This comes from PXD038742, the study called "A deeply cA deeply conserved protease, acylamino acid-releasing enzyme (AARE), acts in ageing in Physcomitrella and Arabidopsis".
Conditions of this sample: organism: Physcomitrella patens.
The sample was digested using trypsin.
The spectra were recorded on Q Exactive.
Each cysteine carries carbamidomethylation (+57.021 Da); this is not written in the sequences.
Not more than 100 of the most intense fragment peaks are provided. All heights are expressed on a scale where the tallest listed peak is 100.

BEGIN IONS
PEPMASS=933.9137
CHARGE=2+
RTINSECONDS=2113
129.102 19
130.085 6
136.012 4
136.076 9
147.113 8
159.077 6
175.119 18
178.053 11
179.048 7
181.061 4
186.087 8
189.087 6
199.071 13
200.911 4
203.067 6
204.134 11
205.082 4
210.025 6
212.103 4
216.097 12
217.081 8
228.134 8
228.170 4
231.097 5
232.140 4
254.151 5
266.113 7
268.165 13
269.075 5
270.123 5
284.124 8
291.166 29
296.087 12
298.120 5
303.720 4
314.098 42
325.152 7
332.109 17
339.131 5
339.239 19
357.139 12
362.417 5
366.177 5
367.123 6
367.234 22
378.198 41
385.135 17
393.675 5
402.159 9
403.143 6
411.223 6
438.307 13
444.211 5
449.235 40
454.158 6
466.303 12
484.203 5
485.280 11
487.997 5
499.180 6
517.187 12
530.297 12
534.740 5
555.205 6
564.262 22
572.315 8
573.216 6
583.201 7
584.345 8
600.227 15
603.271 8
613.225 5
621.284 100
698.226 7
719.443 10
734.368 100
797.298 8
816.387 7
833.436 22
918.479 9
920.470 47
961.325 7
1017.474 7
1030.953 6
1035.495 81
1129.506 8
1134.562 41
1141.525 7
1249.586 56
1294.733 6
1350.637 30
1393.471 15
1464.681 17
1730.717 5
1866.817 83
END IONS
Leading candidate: ESDANTDVDSVLGDASSGK - 0.99
PTMs: none
Calculated monoisotopic mass: 1865.8127 Da
Precursor mass error: +0.1 ppm
Matched intensity: 67%
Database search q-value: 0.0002
Protein match: Cyanobacterial aminoacyl-tRNA synthetase CAAD domain-containing protein (LOC112279078, A0A2K1L3A2)
Protein positions: 76-94
Precursor neutral mass: 1865.813 Da
Order not shown by the fragments: E1-S2
Assigned peaks:
734.368,y8+
621.284,y7+
1866.817,parent+
1035.495,y11+
1249.586,y13+
920.470,y10+
314.098,b3-H2O+
378.198,y4+
1134.562,y12+
449.235,y5+
1350.637,y14+
291.166,y3+
564.262,y6+
833.436,y9+
129.102,y1-H2O+
385.135,b4-H2O+
1464.681,y15+
332.109,b3+
600.227,b6-H2O+
199.071,b2-H2O+
517.187,b5+
216.097,int(NT)
204.134,y2+
402.159,int(DANT)
603.271,y7-H2O+
217.081,b2+
147.113,y1+
186.087,int(AN)
1017.474,y11-H2O+
159.077,int(AS)
130.085,y1-NH3+
499.180,b5-H2O+
189.087,a2+
403.143,b4+
203.067,int(SD)